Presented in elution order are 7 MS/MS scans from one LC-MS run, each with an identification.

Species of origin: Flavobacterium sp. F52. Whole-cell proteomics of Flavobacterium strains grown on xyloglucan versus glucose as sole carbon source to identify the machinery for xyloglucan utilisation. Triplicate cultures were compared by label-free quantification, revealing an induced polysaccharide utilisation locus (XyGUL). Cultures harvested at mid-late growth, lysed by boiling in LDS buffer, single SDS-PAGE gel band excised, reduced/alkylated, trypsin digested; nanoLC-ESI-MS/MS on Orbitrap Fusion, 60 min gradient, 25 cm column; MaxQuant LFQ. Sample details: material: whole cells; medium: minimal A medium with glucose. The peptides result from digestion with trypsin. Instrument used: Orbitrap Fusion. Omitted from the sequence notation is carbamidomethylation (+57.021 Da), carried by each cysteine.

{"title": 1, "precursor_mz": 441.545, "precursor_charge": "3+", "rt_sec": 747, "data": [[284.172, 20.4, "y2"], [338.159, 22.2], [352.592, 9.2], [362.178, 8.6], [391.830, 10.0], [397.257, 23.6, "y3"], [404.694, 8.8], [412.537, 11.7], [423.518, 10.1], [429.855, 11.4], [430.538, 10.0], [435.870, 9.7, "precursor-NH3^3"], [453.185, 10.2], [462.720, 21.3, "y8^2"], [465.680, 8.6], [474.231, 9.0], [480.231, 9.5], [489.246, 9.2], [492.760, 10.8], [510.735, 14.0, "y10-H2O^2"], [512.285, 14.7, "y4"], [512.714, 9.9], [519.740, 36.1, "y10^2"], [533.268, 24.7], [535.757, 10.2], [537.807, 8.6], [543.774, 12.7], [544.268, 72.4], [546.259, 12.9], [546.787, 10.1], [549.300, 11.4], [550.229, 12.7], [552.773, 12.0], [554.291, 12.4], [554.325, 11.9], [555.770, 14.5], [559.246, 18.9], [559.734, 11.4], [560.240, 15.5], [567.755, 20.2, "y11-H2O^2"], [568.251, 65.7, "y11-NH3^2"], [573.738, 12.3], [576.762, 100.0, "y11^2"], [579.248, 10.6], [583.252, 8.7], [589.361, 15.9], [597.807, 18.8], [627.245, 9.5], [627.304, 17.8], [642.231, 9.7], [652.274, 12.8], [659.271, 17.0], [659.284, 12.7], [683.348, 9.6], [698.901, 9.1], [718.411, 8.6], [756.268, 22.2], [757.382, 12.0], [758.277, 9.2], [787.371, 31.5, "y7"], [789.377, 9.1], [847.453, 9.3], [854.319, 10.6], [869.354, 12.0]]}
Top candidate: GLNGGHSGMDIHK
Probability: 99%
Monoisotopic mass: 1321.6197 Da | Bond coverage: 7 of 12

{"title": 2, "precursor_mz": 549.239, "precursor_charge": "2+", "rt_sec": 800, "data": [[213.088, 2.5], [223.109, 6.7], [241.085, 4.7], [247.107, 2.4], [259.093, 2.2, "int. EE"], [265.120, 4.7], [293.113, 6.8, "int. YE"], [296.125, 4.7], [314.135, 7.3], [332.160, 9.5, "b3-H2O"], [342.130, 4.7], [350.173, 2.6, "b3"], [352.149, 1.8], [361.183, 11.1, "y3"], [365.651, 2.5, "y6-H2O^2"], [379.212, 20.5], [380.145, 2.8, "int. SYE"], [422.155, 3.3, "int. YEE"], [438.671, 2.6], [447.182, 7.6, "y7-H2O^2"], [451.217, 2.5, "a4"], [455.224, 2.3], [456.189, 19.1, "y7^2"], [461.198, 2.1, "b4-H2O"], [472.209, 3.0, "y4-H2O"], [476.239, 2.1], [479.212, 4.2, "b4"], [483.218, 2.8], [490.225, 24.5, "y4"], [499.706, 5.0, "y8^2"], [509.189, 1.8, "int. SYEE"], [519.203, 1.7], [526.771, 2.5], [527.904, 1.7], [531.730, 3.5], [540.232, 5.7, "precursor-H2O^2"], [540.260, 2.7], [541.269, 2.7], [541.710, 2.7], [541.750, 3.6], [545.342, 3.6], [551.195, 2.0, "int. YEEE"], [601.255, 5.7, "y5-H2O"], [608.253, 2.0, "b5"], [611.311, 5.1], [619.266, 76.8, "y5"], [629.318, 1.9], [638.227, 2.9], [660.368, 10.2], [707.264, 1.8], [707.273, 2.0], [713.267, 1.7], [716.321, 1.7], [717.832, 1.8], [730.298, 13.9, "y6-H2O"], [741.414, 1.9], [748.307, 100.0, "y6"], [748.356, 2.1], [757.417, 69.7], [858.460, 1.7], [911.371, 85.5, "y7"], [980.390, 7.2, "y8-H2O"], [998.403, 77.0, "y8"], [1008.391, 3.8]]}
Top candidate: VSYEEEEGR
Probability: 99%
Monoisotopic mass: 1096.4673 Da | Bond coverage: 6 of 8 | Protein: Cold shock protein CspA (cspV, A0A1G5BH31)

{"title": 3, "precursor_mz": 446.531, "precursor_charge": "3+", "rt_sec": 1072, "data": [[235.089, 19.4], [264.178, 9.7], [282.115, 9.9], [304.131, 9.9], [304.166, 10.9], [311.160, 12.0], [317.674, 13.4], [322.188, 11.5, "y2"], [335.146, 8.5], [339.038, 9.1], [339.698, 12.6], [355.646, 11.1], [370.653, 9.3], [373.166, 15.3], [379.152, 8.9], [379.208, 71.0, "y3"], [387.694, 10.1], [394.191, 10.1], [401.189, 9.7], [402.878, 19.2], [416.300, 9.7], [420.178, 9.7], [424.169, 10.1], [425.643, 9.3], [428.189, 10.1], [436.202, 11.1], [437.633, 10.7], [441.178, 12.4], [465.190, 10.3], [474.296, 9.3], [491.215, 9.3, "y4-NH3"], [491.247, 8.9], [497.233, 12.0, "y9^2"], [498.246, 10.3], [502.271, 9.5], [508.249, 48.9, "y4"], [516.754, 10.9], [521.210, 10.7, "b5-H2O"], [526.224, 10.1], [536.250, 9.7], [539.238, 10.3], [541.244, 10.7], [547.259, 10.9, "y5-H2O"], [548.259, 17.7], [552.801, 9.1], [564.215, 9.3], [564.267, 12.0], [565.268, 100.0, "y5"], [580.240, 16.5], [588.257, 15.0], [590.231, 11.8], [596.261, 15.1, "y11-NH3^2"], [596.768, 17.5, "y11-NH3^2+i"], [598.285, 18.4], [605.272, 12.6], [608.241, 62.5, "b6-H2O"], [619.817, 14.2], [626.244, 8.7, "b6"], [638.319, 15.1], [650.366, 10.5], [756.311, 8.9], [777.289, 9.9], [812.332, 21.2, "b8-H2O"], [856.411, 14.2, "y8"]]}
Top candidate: ETNHGSFGEGFR
Probability: 99%
Monoisotopic mass: 1336.5796 Da | Bond coverage: 7 of 11

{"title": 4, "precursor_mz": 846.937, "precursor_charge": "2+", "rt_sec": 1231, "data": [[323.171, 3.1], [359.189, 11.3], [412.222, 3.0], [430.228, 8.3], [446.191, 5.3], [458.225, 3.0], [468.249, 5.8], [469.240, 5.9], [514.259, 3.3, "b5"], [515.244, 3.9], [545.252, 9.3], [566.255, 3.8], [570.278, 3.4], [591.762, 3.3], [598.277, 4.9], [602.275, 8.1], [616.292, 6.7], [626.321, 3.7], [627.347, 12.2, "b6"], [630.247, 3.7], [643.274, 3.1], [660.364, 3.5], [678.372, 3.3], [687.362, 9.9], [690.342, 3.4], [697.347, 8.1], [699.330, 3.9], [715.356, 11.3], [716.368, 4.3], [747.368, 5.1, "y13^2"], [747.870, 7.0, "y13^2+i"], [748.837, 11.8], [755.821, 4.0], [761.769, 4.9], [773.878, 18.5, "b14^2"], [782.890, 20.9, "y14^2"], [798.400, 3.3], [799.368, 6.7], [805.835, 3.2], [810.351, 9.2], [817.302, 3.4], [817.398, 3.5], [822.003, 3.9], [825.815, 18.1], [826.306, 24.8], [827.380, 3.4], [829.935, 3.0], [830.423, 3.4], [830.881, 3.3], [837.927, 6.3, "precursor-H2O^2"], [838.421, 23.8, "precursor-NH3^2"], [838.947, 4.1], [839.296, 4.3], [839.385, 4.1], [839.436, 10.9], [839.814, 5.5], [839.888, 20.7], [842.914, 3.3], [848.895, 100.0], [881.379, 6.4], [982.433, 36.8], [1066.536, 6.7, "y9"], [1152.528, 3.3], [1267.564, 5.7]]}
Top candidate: KAQDAITAMRPYAEK
Probability: 90%
Monoisotopic mass: 1691.8665 Da | Bond coverage: 5 of 14

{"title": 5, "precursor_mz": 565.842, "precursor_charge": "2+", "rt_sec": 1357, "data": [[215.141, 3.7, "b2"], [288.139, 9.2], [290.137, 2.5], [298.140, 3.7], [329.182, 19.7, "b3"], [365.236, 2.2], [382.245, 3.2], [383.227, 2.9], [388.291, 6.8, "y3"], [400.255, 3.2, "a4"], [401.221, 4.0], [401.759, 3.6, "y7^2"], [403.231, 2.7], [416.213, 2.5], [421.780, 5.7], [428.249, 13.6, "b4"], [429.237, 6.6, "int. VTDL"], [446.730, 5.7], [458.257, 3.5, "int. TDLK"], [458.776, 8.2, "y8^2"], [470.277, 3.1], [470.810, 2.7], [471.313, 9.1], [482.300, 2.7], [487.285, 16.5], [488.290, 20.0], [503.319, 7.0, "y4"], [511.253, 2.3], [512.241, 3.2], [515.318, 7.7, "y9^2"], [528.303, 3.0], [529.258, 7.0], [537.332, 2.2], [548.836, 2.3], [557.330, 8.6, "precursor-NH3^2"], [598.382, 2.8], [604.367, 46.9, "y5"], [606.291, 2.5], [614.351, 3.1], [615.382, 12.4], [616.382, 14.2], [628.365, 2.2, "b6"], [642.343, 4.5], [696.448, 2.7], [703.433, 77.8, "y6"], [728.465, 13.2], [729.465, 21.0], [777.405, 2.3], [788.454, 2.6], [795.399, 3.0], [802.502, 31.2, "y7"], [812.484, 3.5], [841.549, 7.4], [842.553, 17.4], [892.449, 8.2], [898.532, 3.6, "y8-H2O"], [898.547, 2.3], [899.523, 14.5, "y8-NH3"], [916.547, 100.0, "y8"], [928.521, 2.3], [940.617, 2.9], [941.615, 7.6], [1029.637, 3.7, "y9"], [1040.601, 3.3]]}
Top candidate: TLNVVTDLKK
Probability: 99%
Monoisotopic mass: 1129.6707 Da | Bond coverage: 7 of 9 | Protein: Protein translocase subunit SecA (secA, A0A444W406)

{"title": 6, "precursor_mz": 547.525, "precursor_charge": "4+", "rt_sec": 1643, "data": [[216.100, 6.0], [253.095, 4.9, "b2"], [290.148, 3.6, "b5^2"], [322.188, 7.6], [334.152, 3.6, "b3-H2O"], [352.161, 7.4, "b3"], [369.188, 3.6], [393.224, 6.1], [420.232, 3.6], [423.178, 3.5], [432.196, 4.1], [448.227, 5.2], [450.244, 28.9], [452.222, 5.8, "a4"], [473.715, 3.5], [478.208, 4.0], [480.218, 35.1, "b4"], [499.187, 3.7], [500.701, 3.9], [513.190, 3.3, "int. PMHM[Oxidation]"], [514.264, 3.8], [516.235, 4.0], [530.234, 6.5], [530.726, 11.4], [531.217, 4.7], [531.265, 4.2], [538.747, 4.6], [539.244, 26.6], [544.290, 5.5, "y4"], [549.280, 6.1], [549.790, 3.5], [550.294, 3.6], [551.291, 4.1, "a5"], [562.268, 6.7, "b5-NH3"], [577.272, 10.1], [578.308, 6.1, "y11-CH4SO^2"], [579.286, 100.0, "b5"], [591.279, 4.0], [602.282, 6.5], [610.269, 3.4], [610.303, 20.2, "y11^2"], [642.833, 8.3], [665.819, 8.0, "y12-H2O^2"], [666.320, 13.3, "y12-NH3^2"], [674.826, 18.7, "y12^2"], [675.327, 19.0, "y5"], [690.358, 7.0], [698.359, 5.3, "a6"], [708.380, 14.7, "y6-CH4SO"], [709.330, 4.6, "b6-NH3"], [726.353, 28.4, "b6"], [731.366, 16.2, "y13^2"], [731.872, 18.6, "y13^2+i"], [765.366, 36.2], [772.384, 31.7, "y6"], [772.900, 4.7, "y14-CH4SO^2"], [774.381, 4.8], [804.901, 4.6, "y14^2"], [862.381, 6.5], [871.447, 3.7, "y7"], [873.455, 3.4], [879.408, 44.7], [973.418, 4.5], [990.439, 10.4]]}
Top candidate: HDVQVFIEGPGHVPMHM[Oxidation]IK
Probability: 95%
Monoisotopic mass: 2186.0765 Da | Bond coverage: 11 of 18 | Protein: Phosphomethylpyrimidine synthase (thiC, A0AAC9CY83)
Probable second peptide in the scan: NTNWEGAFR, 2+, precursor 547.75. Ions: 322.188: y2; 393.224: y3; 450.244: y4; 765.366: y6; 879.408: y7

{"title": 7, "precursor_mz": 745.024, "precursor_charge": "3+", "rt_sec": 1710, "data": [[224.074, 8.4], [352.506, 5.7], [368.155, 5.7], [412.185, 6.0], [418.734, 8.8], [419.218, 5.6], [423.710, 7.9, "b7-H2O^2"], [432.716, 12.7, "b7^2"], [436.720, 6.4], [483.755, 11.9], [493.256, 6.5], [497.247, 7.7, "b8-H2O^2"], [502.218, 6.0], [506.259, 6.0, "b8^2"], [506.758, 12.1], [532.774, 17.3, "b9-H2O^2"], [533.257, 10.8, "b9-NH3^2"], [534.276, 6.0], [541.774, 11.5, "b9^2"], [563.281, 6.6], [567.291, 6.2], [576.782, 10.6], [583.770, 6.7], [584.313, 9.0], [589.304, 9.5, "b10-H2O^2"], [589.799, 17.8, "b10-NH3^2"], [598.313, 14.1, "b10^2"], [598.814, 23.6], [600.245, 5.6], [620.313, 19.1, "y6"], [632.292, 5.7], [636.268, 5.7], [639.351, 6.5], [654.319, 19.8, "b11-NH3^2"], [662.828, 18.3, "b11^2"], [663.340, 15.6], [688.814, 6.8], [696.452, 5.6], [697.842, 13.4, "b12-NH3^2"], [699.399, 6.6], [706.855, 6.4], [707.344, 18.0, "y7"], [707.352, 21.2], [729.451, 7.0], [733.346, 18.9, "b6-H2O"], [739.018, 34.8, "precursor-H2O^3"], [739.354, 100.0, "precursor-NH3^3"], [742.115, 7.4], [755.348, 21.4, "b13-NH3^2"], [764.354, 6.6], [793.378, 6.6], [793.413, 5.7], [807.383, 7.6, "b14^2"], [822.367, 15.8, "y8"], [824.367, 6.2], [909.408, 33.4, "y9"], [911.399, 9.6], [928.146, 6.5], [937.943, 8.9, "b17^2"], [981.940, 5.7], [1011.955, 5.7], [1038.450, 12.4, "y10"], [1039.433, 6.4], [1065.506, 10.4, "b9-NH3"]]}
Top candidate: QNKENHIFALESDSGGFSPR
Probability: 90%
Monoisotopic mass: 2232.0560 Da | Bond coverage: 9 of 19